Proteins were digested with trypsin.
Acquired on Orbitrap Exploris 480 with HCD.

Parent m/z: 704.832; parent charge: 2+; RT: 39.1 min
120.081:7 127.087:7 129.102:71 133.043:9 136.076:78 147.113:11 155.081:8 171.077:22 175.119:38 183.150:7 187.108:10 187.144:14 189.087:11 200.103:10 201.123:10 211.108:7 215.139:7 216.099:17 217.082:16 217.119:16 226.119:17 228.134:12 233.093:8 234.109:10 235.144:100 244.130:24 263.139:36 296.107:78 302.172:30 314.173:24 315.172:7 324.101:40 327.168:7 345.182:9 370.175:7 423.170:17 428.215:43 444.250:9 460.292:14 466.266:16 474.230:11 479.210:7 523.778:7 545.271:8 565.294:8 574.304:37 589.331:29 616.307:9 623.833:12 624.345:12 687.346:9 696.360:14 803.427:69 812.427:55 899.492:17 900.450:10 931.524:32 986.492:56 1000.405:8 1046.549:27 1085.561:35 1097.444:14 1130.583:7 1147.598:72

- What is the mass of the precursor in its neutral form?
  By the relation M = (m/z − 1.00728) × 2, M is 1407.649 Da.

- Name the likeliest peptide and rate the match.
  C[Carbamidomethyl]YVSSPVAASPDR
Reliability: confident
Could also be: none

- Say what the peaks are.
  175.119: y1 | 474.230: y4 | 545.271: y5 | 616.307: y6 | 812.427: y8 | 986.492: y10 | 1085.561: y11 | 324.101: b2 | 423.170: b3 | 370.175: y3-NH3 | 133.043: a1 | 296.107: a2 | 327.168: int. AASP | 136.076: imm Y

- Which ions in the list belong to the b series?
  b2 and b3.